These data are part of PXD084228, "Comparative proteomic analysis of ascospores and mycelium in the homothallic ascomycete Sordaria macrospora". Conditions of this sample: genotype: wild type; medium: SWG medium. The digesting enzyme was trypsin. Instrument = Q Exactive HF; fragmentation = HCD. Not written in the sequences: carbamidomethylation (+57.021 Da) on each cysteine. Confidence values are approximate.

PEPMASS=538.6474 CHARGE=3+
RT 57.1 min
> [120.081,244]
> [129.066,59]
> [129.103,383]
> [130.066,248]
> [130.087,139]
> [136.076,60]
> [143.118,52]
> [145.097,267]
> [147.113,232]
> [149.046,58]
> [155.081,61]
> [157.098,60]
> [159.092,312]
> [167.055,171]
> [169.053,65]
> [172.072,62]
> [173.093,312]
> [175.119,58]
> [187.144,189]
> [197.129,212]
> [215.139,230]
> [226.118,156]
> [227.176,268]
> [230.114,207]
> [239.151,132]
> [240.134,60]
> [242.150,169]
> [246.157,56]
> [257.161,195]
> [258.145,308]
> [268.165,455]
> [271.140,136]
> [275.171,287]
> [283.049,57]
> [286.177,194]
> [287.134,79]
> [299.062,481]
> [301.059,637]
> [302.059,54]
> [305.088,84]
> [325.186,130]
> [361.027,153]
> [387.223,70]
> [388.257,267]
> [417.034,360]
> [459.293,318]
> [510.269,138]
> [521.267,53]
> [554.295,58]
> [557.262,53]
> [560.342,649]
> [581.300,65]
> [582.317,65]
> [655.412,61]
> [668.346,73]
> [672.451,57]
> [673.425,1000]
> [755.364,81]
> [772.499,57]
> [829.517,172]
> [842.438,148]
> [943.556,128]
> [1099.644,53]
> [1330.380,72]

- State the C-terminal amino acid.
  Lysine, K.

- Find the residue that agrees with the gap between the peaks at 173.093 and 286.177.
  The gap amounts to 113.084; the matching residue is leucine or isoleucine (L/I) at residue mass 113.084.

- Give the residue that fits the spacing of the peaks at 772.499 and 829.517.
  Observed 57.018, residue mass 57.021, matched to glycine (G).

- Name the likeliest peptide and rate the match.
  ATLTQGVNGVLTALQK (99%)

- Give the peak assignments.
  * 129.103 = y1-H2O
* 130.087 = y1-NH3
* 145.097 = a2
* 147.113 = y1
* 155.081 = b2-H2O
* 157.098 = GV internal
* 172.072 = NG internal
* 173.093 = b2
* 187.144 = TL-CO internal
* 197.129 = TL-H2O internal
* 215.139 = TL internal
* 230.114 = TQ internal
* 242.150 = LQ internal
* 257.161 = y2-H2O
* 258.145 = y2-NH3
* 268.165 = b3-H2O
* 271.140 = GVN internal
* 275.171 = y2
* 286.177 = b3
* 287.134 = TQG internal
* 387.223 = b4
* 388.257 = y3
* 459.293 = y4
* 554.295 = b6-H2O
* 560.342 = y5
* 655.412 = y6-H2O
* 673.425 = y6
* 772.499 = y7
* 829.517 = y8
* 842.438 = b9
* 943.556 = y9
* 1099.644 = y11

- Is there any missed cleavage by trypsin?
  None.

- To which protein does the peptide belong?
  Uncharacterized protein (SMACR_01474, A0A8S8ZUC3), residues 891 to 906.

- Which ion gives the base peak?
  The identity of the m/z 673.425 peak is y6: the last 6 residues (LTALQK), charge 1+.

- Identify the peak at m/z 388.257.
  The signal at m/z 388.257 corresponds to y3, namely the last 3 residues (LQK), charge 1+.